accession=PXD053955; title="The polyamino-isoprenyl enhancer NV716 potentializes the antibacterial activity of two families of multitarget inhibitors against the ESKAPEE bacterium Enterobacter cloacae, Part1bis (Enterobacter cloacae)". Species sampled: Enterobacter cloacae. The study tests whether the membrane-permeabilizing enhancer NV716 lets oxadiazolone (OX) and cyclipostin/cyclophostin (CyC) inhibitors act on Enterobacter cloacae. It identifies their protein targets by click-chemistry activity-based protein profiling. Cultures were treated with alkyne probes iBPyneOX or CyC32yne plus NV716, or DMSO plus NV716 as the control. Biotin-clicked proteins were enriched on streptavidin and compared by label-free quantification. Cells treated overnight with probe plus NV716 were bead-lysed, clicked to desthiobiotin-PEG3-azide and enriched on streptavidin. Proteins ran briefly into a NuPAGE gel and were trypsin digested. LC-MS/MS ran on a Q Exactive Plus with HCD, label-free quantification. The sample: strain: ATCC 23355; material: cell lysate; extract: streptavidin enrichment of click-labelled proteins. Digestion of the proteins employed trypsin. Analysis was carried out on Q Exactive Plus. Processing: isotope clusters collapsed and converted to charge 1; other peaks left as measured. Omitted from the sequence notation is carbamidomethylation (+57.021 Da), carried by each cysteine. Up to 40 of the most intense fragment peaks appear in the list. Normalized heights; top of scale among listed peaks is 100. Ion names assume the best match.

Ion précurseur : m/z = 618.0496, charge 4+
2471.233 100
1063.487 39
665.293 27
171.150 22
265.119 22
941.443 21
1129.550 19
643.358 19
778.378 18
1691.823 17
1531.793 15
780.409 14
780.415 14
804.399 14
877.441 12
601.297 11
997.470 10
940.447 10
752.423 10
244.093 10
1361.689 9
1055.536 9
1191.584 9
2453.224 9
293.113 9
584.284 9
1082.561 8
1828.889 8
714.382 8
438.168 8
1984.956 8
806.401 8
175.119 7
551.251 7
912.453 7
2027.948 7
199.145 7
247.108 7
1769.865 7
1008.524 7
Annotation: y9 = 1008.524, y16 = 1769.865, y18 = 2027.948, b2 = 199.145, y17-NH3^2+ = 941.443, a2 = 171.150
Peptide: VVDQEEADGRFNTPEAK(carb)AANHK
Probability correct: 30%
Other candidates: something else [70%]